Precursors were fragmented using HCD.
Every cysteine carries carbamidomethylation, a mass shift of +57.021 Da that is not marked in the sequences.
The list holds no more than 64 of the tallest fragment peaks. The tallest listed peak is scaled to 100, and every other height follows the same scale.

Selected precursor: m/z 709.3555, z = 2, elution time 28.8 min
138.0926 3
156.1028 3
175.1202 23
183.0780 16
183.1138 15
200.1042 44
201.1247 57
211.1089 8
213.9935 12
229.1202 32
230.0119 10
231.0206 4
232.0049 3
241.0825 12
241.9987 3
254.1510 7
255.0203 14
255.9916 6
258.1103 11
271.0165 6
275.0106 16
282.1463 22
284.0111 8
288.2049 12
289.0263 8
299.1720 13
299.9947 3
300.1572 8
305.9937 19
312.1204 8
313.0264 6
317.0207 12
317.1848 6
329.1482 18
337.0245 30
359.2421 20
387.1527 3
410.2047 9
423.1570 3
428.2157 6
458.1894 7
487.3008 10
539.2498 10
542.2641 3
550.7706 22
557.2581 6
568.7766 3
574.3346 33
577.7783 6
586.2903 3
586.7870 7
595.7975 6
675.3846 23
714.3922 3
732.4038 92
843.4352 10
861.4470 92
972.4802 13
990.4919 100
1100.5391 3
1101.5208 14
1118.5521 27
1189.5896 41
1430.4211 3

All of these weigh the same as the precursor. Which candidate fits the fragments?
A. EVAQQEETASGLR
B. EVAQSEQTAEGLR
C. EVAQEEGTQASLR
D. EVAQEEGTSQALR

Option D. Matched b and y ions: 8 for A, 8 for B, 13 for C and 15 for D.

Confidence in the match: very strong
Fragment matches: y1 +R 175.1202 | y2 +L 288.2049 | y3 +A 359.2421 | y4 +Q 487.3008 | y5 +S 574.3346 | y6 +T 675.3846 | y7 +G 732.4038 | y8 +E 861.4470 | y9 +E 990.4919 | y10 +Q 1118.5521 | y11 +A 1189.5896 | b2 +EV 229.1202 | b3 +A 300.1572 | b4 +Q 428.2157 | b5 +E 557.2581 | y7-H2O 714.3922 | y8-H2O 843.4352 | y9-H2O 972.4802 | y10-H2O 1100.5391 | y10-NH3 1101.5208 | y10-H2O++ 550.7706 | y11-H2O++ 586.2903 | y11-NH3++ 586.7870 | b2-H2O 211.1089 | b3-H2O 282.1463 | b4-H2O 410.2047 | b5-H2O 539.2498 | a2 201.1247 | int(AQ) 200.1042 | int(QE) 258.1103 | int(VAQ) 299.1720 | int(AQE) 329.1482 | int(QEE) 387.1527 | int(AQEE) 458.1894